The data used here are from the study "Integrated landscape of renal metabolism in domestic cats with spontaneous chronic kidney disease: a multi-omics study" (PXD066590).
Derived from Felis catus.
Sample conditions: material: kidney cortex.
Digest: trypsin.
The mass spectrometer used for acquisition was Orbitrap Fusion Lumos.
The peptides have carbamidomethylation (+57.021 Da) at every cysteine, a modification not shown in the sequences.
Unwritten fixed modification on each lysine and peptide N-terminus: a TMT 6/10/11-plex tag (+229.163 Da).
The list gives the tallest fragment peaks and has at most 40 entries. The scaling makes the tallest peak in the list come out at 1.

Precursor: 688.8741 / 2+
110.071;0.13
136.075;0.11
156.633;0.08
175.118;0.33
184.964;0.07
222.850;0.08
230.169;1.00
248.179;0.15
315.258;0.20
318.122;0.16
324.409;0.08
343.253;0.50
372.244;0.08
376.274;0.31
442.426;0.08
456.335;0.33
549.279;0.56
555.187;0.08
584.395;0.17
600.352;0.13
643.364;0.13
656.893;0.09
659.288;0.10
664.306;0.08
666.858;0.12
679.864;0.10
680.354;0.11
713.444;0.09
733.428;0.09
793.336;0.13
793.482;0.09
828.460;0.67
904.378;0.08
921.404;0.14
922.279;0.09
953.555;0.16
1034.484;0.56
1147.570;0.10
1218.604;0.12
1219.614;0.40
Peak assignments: 175.118 is y1; 230.169 is cleaved tag; 315.258 is a1; 318.122 is y2-NH3; 343.253 is b1; 456.335 is b2; 549.279 is y4; 584.395 is b3; 664.306 is y5; 679.864 is p-H2O++; 680.354 is p-NH3++; 828.460 is b5; 904.378 is y7-NH3; 921.404 is y7; 1034.484 is y8
Likeliest peptide: ILQEDLTCR
Assignment confidence: 99%
Modifications: only the fixed ones | Molecular formula: C55[13C]4H102N15[15N]O19S | Monoisotopic mass: 1375.7332 Da | Bond coverage: 6 of 8 | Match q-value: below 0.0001 | Residues the ladder does not order: L6-C8